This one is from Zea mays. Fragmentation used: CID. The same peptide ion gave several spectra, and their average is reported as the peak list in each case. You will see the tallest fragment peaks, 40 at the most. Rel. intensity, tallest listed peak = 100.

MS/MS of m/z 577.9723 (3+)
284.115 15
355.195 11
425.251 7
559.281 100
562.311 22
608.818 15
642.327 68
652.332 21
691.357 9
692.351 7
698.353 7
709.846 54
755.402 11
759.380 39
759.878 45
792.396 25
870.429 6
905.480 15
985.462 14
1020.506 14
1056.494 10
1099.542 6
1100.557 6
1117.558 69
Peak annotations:
y3: 425.25
y9^2: 559.28
y4: 562.31
y10^2: 608.82
y11^2: 652.33
y5: 691.36
y5 iso1: 692.35
y12^2: 709.85
y13^2: 759.38
y13^2 iso1: 759.88
y6: 792.40
y7: 905.48
y8: 1020.51
y9-H2O: 1099.54
y9-H2O iso1: 1100.56
y9: 1117.56
Plausible peptides: {"TLVDSVPDLTEHIHR": "99%"}
Modifications: none
Theoretical neutral mass: 1730.8951 Da
Cleavages seen: 11 of 14